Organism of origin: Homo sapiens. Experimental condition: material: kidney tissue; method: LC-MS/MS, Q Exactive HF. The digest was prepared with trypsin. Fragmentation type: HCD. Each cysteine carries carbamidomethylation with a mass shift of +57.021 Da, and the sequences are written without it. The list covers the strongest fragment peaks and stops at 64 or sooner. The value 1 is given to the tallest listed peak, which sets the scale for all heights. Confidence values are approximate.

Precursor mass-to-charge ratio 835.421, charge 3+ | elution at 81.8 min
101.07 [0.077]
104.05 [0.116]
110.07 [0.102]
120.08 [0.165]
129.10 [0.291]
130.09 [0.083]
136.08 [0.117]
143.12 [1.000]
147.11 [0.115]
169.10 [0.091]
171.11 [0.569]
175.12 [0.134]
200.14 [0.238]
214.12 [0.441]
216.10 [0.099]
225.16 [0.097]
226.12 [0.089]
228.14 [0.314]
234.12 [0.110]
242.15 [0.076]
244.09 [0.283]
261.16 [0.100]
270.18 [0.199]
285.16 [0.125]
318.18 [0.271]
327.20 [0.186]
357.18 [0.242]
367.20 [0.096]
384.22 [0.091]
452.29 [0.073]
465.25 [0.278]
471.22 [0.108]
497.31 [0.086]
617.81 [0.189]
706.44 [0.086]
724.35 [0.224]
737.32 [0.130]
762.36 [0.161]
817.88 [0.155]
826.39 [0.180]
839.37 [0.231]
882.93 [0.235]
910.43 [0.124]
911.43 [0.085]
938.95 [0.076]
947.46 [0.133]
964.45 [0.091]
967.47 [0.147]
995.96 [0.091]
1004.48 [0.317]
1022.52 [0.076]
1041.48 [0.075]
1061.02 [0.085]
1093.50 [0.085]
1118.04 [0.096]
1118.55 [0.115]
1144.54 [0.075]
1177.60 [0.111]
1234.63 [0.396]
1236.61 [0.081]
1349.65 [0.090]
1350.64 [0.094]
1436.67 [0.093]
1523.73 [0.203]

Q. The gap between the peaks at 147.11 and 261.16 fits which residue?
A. The gap amounts to 114.05; the matching residue is asparagine (N) at residue mass 114.04.

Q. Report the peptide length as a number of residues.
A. Its length is 23 residues.

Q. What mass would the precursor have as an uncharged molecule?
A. A neutral mass of 2503.241 Da follows from (m/z − 1.00728) × 3.

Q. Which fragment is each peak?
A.
* 147.11 = y1 +K
* 261.16 = y2 +N
* 318.18 = y3 +G
* 465.25 = y4 +F
* 724.35 = y6 +MQ
* 839.37 = y7 +D
* 967.47 = y8 +K
* 1177.60 = y10 +PL
* 1234.63 = y11 +G
* 617.81 = y11^2
* 1349.65 = y12 +D
* 1436.67 = y13 +S
* 1523.73 = y14 +S
* 762.36 = y14^2
* 826.39 = y15^2 +Q
* 882.93 = y16^2 +L
* 947.46 = y17^2 +E
* 1004.48 = y18^2 +N
* 1061.02 = y19^2 +L
* 1118.04 = y20^2 +N
* 171.11 = b2 +GI
* 270.18 = b3 +V
* 384.22 = b4 +N
* 497.31 = b5 +L
* 129.10 = y1-18
* 130.09 = y1-17
* 817.88 = y15-17^2
* 938.95 = y17-17^2
* 995.96 = y18-17^2
* 367.20 = b4-17
* 143.12 = a2
* 200.14 = internal NL-28
* 214.12 = internal VN
* 216.10 = internal QS
* 228.14 = internal NL
* 242.15 = internal LQ
* 244.09 = internal NE
* 327.20 = internal IVN
* 357.18 = internal LNE
* 471.22 = internal NLNE
* 101.07 = Imm-Q
* 104.05 = Imm-M
* 120.08 = Imm-F

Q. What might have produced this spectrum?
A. GIVNLNELQSSDGPLKDMQFGNK
Probability correct: 0.99
Other contenders: none close

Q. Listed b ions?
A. b2, b3, b4 and b5.

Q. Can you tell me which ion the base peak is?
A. m/z 143.12 is labelled a2, which refers to the first 2 residues (GI), charge 1+, minus CO.

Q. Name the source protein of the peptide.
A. All trans-polyprenyl-diphosphate synthase PDSS2 (PDSS2, Q86YH6), residues 164 to 186.

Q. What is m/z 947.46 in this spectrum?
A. It is y17^2 at m/z 947.46: the last 17 residues (ELQSSDGPLKDMQFGNK), charge 2+.